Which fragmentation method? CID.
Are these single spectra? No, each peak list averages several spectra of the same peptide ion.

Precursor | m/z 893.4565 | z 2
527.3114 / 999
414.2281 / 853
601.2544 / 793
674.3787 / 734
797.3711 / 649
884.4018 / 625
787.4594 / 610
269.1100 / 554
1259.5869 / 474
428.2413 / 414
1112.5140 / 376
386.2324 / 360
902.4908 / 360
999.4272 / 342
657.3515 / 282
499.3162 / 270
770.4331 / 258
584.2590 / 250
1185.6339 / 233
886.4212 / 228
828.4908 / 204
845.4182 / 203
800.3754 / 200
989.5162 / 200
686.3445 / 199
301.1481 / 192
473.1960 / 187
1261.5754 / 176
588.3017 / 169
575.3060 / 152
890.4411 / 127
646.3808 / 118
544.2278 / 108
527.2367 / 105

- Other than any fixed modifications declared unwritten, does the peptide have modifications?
  None.

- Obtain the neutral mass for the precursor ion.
  Taking the proton mass 1.00728 off the m/z and then multiplying by 2 gives 1784.898 Da.

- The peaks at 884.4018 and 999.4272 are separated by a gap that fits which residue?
  Peak-to-peak difference 115.0254; matches aspartate (D), residue mass 115.0269.

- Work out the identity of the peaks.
  y2 +SY 269.1100 | y4 +GF 473.1960 | y5 +A 544.2278 | y6 +G 601.2544 | y8 +PV 797.3711 | y9 +S 884.4018 | y10 +D 999.4272 | y11 +L 1112.5140 | y12 +F 1259.5869 | b3 +VSN 301.1481 | b4 +I 414.2281 | b5 +I 527.3114 | b6 +F 674.3787 | b7 +L 787.4594 | b8 +D 902.4908 | b9 +S 989.5162 | b11 +PV 1185.6339 | b6-NH3 657.3515 | b7-NH3 770.4331 | a4 386.2324 | a5 499.3162 | a6 646.3808 | int SNII 428.2413

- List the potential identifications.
  VSNIIFLDSPVGAGFSY [near certain, 99%]

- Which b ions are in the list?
  b3, b4, b5, b6, b7, b8, b9 and b11.

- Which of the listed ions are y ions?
  y2, y4, y5, y6, y8, y9, y10, y11 and y12.